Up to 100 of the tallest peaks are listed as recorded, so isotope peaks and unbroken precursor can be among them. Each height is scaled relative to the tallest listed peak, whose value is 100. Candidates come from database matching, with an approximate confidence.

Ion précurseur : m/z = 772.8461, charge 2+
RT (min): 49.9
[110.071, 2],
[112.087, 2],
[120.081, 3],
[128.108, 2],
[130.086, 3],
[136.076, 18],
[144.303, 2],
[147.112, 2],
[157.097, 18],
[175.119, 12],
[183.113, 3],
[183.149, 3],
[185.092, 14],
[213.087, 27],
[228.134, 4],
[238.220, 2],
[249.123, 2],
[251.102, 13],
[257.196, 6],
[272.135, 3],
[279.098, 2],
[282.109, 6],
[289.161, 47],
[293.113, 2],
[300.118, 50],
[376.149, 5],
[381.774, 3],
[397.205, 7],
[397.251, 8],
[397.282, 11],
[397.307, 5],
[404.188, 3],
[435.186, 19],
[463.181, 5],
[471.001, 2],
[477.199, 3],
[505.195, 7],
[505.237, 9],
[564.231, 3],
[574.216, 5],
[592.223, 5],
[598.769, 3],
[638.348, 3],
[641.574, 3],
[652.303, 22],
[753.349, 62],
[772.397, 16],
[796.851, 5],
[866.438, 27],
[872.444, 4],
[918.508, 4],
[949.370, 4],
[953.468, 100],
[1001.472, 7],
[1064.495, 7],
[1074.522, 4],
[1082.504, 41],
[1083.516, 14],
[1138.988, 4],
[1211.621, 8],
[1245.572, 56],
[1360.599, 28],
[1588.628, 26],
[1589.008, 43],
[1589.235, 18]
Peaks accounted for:
- 112.087: R-17 immonium
- 120.081: F immonium
- 136.076: Y immonium
- 157.097: a2
- 175.119: y1
- 185.092: b2
- 213.087: int. PD
- 249.123: int. TF
- 251.102: int. DY-28
- 272.135: y2-17
- 279.098: int. DY
- 282.109: b3-18
- 289.161: y2
- 293.113: int. YE
- 300.118: b3
- 376.149: int. PDY
- 404.188: y3
- 435.186: a4
- 463.181: b4
- 505.195: int. PDYE
- 505.237: y4
- 564.231: a5
- 574.216: b5-18
- 592.223: b5
- 652.303: y5
- 753.349: y6
- 866.438: y7
- 953.468: y8
- 1064.495: y9-18
- 1082.504: y9
- 1083.516: y9 13C
- 1245.572: y10
- 1360.599: y11
Candidate sequences: {"SPDYESITFTDNR": "secure, 99%"}
Molecular formula: C66H97N17O26; Calculated monoisotopic mass: 1543.6791 Da; Explained intensity: 74%; Bond coverage: 11 of 12; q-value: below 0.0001; Protein's organism: Schistosoma mansoni; Neutral mass: 1543.678 Da

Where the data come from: Species of origin: Schistosoma mansoni. Recorded for this sample: material: esophageal fragment of adult worm; time: adult, 45 days after mouse infection. Peptides were produced with trypsin as the protease. The instrument used was Q Exactive HF.